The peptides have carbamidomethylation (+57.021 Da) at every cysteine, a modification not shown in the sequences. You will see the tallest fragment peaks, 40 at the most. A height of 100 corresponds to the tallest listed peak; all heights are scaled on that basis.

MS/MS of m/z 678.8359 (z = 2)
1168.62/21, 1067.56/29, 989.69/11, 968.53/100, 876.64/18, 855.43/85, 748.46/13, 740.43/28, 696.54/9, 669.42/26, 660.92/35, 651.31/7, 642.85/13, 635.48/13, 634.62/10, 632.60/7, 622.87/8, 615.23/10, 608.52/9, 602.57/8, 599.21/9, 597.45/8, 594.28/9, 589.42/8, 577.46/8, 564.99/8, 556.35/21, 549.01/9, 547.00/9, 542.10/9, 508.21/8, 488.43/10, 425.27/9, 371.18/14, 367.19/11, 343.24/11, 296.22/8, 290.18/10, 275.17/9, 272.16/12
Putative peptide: GMTVLDALMYSR
P(correct): 99%
Other possibilities: nothing close
Mods: none; Precursor error: -0.4 ppm; Share of listed intensity explained: 56%; Bonds covered: 8 of 11; Observed mass: 1355.657 Da
Annotated peaks: y8 at 968.53, y7 at 855.43, y9 at 1067.56, y6 at 740.43, y5 at 669.42, y10 at 1168.62, y4 at 556.35, b4-H2O at 371.18, b3-H2O at 272.16, b3 at 290.18, y3 at 425.27, a6 at 589.42, y5-H2O at 651.31

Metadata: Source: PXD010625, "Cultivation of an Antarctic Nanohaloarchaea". Recorded for this sample: run type: fraction series; organism: Candidatus Nanohaloarchaeum antarcticus with Halorubrum lacusprofundi (enrichment co-culture); material: cells (whole cell protein extract); extract: SDS-PAGE gel slice, in-gel trypsin digest; fraction: gel slice 95-175 kDa. Digestion: trypsin. Acquired on Orbitrap Fusion Lumos. Expect fragment mass errors of up to 0.5 m/z.